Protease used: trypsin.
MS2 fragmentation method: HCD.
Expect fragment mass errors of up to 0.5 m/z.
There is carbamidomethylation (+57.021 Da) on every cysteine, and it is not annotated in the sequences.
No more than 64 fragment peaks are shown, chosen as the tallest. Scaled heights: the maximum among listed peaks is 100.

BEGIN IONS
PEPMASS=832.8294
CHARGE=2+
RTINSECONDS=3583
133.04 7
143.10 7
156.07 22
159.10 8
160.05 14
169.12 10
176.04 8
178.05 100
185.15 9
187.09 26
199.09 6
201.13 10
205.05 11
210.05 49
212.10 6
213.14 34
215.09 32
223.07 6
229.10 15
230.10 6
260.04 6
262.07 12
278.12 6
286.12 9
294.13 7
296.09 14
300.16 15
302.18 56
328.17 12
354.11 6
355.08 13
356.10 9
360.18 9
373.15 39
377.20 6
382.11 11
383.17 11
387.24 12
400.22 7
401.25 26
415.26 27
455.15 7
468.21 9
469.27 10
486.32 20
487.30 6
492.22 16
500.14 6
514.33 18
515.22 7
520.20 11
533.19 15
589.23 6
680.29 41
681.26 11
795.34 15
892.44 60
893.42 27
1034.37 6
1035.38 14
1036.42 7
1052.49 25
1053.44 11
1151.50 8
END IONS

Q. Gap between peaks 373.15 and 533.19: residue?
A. The peaks are 160.04 apart, matching cysteine (C) with carbamidomethylation with residue mass 160.03.

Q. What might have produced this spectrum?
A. VDADLVCPDFCCGH
Confidence: near certain, 99%

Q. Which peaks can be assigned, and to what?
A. 156.07 y1 | 187.09 a2 | 213.14 y2 | 215.09 b2 | 286.12 b3 | 355.08 y3-H2O | 373.15 y3 | 401.25 b4 | 486.32 a5 | 514.33 b5 | 533.19 y4 | 680.29 y5 | 681.26 y5 iso1 | 795.34 y6 | 892.44 y7 | 893.42 y7 iso1 | 1034.37 y8-H2O | 1052.49 y8 | 1053.44 y8 iso1 | 1151.50 y9

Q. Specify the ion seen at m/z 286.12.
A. Ion: b3. m/z: 286.12. Corresponds to the first 3 residues (VDA), charge 1+.

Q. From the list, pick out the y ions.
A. y1, y2, y3, y4, y5, y6, y7, y8 and y9.